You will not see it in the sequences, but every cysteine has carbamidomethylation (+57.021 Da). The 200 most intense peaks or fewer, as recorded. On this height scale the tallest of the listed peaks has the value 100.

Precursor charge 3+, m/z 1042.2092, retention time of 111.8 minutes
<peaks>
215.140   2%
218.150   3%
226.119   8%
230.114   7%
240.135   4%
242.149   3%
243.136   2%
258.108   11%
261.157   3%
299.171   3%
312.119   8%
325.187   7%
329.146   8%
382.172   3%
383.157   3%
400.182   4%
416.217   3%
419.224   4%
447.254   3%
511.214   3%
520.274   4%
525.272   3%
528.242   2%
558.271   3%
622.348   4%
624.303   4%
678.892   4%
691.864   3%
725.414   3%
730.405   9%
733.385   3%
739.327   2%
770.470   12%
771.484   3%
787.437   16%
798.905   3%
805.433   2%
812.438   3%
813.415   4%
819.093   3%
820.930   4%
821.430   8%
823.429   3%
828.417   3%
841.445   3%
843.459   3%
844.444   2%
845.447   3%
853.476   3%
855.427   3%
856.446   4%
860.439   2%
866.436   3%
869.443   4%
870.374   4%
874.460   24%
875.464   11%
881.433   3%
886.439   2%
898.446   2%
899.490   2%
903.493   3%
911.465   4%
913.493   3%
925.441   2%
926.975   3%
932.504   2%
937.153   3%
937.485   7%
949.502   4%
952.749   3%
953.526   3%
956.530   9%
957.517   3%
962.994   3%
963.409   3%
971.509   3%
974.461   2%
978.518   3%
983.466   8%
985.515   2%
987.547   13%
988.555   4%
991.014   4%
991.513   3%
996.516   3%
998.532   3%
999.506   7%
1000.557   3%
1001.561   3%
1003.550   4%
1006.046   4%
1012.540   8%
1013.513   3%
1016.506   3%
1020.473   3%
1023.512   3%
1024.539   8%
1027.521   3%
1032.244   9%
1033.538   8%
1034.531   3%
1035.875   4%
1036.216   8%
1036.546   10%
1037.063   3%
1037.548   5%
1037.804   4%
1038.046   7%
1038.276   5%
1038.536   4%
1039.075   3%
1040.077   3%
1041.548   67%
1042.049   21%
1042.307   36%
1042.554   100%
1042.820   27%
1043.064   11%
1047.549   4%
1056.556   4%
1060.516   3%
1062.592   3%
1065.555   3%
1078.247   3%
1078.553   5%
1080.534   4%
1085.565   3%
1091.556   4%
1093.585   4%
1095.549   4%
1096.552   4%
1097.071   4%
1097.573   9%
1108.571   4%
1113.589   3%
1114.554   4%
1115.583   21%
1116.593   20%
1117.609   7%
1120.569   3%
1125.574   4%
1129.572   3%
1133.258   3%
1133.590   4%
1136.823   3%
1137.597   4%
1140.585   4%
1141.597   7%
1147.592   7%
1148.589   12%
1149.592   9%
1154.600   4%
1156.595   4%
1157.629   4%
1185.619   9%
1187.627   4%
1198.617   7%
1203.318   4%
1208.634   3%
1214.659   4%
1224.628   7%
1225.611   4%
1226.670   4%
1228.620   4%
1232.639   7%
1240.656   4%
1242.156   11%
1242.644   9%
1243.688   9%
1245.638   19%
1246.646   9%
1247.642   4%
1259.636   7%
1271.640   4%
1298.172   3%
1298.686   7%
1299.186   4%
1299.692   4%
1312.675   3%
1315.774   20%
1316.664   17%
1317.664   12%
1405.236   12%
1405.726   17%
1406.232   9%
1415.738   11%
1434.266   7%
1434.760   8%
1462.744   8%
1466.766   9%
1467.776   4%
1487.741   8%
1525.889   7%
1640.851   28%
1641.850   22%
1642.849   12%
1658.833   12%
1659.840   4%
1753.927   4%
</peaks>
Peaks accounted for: 1640.851 y16+; 874.460 y9+; 1641.850 y16+ isotope; 1245.638 y12+; 1316.664 y13+; 787.437 y8+; 987.547 y10+; 1317.664 y13+ isotope; 1642.849 y16+ 2nd isotope; 1415.738 y14+; 875.464 y9+ isotope; 1242.156 y23++; 258.108 b2+; 1036.546 precursor-H2O+++ 2nd isotope; 1466.766 b13-NH3+; 1246.646 y12+ isotope; 730.405 y7+; 1036.216 precursor-H2O+++ isotope; 312.119 b3-NH3+; 983.466 b9-NH3+; 821.430 y16++ isotope; 329.146 b3+; 325.187 int(PQV); 1298.686 y24++; 230.114 a2+; 856.446 y9-H2O+; 988.555 y10+ isotope; 1096.552 b10-NH3+; 1035.875 precursor-H2O+++; 419.224 y4+; 1228.620 y12-NH3+; 1467.776 b13-NH3+ isotope; 1753.927 y17+; 624.303 b6-NH3+; 820.930 y16++; 400.182 b4+; 520.274 y5+; 1095.549 b10-H2O+; 1247.642 y12+ 2nd isotope; 1006.046 y19++; 1125.574 b20++; 1299.186 y24++ isotope; 1299.692 y24++ 2nd isotope; 870.374 b8-NH3+; 1062.592 y20++; 733.385 b13-H2O++; 511.214 b5-NH3+; 299.171 int(QVA); 383.157 b4-NH3+; 1060.516 b19-NH3++; 261.157 y2+; 382.172 b4-H2O+; 528.242 b5+; 739.327 b7-NH3+; 932.504 y18-H2O++
Sequences that fit:
1) QEAAQLDMLLEKLPQVAEEISGPLTSANK with an M+1 precursor, medium, 75%
2) QEAAQ(+0.98)LDMLLEKLPQVAEEISGPLTSANK, very low, 15%
Precursor neutral mass: 3123.606 Da (M+1 peak)

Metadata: Biological source: Homo sapiens. The sample: material: lung tissue; clinical group: lung adenocarcinoma tumor; method: nanoLC-MS/MS, Q Exactive Plus, data-dependent, label-free. Dissociation method: HCD.